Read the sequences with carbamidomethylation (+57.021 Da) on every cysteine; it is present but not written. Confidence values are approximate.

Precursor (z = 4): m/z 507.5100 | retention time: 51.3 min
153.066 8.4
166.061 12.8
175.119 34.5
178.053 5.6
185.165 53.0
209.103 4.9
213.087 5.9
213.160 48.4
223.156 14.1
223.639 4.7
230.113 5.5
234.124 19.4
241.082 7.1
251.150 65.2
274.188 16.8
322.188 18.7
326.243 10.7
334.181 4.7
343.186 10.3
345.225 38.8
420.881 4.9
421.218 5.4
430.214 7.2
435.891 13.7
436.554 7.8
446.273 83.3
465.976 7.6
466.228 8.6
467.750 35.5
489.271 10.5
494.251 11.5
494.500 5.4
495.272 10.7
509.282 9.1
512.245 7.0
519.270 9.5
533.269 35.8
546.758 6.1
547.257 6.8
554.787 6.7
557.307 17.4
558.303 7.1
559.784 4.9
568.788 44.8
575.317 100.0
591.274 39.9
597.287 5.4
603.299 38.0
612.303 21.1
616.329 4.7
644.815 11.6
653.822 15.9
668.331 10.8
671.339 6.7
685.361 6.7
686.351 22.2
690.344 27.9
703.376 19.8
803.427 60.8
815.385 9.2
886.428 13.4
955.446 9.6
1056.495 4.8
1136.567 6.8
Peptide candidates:
* LHAFITHGGMASTQETAVR 99%
Formula: C87H139N27O27S | Mass error: +2.7 ppm | Cleavages seen: 12 of 18 | From protein: glucuronosyltransferase (WBGene00092700, A0A2A6CVU3) | Organism: Pristionchus pacificus | Measured neutral mass: 2026.011 Da | Stretches of unproven order: L1-H2, F4-G9
Peak assignments:
153.066 8.4 = unknown
166.061 12.8 = unknown
175.119 34.5 = y1
178.053 5.6 = unknown
185.165 53.0 = unknown
209.103 4.9 = internal HA
213.087 5.9 = unknown
213.160 48.4 = unknown
223.156 14.1 = a2
223.639 4.7 = y4++
230.113 5.5 = internal TQ
234.124 19.4 = unknown
241.082 7.1 = unknown
251.150 65.2 = b2
274.188 16.8 = y2
322.188 18.7 = b3
326.243 10.7 = unknown
334.181 4.7 = unknown
343.186 10.3 = y6-H2O++
345.225 38.8 = y3
420.881 4.9 = unknown
421.218 5.4 = unknown
430.214 7.2 = unknown
435.891 13.7 = unknown
436.554 7.8 = unknown
446.273 83.3 = y4
465.976 7.6 = unknown
466.228 8.6 = unknown
467.750 35.5 = b9++
489.271 10.5 = unknown
494.251 11.5 = unknown
494.500 5.4 = unknown
495.272 10.7 = unknown
509.282 9.1 = unknown
512.245 7.0 = unknown
519.270 9.5 = unknown
533.269 35.8 = b10++
546.758 6.1 = unknown
547.257 6.8 = unknown
554.787 6.7 = unknown
557.307 17.4 = y5-H2O
558.303 7.1 = unknown
559.784 4.9 = b11-H2O++
568.788 44.8 = b11++
575.317 100.0 = y5
591.274 39.9 = unknown
597.287 5.4 = unknown
603.299 38.0 = b12-H2O++
612.303 21.1 = b12++
616.329 4.7 = unknown
644.815 11.6 = unknown
653.822 15.9 = b13-H2O++
668.331 10.8 = unknown
671.339 6.7 = unknown
685.361 6.7 = y6-H2O
686.351 22.2 = y6-NH3
690.344 27.9 = unknown
703.376 19.8 = y6
803.427 60.8 = unknown
815.385 9.2 = unknown
886.428 13.4 = unknown
955.446 9.6 = unknown
1056.495 4.8 = unknown
1136.567 6.8 = b11

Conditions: Organisms in this study: Caenorhabditis briggsae and Pristionchus pacificus. Sample conditions: material: whole animals (gravid adults); genotype: wild type; treatment: IgG control (rabbit IgG); time: adult; extract: immunoprecipitation. The enzyme used for digestion was trypsin. Run on Q Exactive Plus, fragmented with HCD.